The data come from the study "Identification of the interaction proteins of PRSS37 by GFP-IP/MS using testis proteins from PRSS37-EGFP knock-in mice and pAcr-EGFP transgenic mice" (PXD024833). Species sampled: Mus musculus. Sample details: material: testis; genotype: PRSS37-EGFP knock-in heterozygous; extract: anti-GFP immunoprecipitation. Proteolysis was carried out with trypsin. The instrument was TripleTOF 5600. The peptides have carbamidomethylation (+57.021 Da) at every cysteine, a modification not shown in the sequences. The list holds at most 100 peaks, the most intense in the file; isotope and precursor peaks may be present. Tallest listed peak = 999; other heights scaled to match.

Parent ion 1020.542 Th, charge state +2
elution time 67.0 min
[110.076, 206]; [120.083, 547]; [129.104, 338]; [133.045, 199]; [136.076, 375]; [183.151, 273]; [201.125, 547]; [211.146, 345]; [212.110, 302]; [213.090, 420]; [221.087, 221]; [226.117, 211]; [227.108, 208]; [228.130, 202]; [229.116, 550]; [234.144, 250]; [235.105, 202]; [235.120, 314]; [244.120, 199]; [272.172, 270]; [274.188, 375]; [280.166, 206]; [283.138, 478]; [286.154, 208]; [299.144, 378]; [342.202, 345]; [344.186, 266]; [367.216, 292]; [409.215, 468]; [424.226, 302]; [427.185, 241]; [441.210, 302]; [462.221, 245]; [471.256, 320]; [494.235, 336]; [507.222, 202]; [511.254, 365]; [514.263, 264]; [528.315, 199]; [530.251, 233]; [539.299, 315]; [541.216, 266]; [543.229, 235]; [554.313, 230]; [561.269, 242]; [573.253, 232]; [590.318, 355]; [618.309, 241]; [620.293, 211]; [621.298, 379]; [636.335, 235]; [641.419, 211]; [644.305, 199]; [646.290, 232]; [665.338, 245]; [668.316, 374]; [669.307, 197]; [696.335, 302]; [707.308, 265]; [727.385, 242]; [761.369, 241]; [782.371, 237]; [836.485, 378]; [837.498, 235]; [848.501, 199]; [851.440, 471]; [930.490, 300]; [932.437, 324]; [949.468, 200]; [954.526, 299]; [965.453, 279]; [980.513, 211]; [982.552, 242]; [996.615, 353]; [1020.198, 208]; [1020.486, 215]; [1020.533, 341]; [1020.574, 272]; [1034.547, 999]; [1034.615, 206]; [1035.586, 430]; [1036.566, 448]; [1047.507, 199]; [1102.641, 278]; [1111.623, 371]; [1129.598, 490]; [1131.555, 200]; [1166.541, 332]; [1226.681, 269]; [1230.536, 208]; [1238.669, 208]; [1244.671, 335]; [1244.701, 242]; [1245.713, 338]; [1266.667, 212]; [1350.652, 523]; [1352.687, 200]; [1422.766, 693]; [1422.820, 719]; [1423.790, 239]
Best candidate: DLIEFPVDDLELLKQPR [0.90]
Formula: C93H150N22O29 | Matched intensity: 17% | Backbone bonds with an ion: 9 of 16 | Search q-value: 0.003 | Source protein: Dedicator of cytokinesis protein 6 (Dock6, Q8VDR9) | Organism: Mus musculus | Observed mass: 2039.069 Da
Ion assignments:
120.08	imm. F
201.13	a2
229.12	b2
272.17	y2
342.20	b3
528.32	y4
590.32	a5
618.31	b5
641.42	y5
954.53	y16-NH3++
996.62	y8
1111.62	y9
1226.68	y10
1422.82	y12